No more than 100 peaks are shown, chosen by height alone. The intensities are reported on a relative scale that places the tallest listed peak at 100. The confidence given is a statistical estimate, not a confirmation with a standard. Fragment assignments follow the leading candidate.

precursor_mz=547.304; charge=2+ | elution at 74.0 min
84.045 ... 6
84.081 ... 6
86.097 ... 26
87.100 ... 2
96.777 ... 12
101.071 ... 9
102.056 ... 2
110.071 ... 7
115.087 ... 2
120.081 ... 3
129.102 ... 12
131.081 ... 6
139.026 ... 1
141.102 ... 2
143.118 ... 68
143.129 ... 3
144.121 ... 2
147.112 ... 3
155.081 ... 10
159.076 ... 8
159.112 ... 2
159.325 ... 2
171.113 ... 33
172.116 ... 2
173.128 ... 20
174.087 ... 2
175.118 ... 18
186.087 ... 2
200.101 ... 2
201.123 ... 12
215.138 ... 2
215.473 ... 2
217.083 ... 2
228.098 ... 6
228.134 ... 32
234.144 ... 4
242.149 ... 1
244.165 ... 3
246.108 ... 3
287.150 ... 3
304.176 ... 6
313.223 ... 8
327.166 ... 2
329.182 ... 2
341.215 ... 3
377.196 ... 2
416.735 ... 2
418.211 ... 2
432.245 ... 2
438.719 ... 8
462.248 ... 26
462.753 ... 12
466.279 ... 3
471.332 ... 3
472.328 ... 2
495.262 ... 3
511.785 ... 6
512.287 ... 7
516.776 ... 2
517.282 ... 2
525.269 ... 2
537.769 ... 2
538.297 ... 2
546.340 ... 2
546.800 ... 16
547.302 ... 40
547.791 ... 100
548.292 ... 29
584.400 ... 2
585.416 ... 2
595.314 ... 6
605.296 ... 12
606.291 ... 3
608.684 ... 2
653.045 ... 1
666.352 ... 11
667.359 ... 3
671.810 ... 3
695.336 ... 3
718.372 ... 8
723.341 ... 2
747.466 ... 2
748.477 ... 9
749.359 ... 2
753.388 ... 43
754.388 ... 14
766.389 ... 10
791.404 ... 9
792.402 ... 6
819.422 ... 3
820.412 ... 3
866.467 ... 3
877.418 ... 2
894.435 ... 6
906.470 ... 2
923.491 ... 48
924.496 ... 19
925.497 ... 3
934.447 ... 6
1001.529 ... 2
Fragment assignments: 175.118 y1 | 466.279 y3 | 595.314 y4 | 666.352 y5 | 753.388 y6 | 377.196 y6++ | 866.467 y7 | 923.491 y8 | 462.248 y8++ | 511.785 y9++ | 171.113 b2 | 228.134 b3 | 341.215 b4 | 791.404 b8 | 906.470 y8-NH3 | 143.118 a2 | 313.223 a4 | 538.297 precursor-H2O++ | 547.302 precursor++ | 131.081 internal-SA-CO | 159.076 internal-SA | 173.128 internal-LS-CO | 201.123 internal-LS | 329.182 internal-GLSA | 84.045 imm(E-H2O) | 84.081 imm(K-NH3) | 86.097 imm(L/I) | 102.056 imm(E) | 87.100 imm(L/I) isotope | 144.121 a2 isotope | 172.116 b2 isotope | 462.753 y8++ isotope | 512.287 y9++ isotope | 667.359 y5 isotope | 754.388 y6 isotope | 792.402 b8 isotope | 924.496 y8 isotope | 925.497 y8 2nd isotope
First choice: AVGLSAEYKR
Estimated confidence: 0.99
Modifications: none
Intensity explained: 58%
Bond coverage: 9 of 9
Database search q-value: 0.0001
Order not fixed by the main ion series: none

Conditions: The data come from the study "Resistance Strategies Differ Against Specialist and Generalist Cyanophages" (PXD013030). Protease: trypsin. Acquisition: HCD on Q Exactive.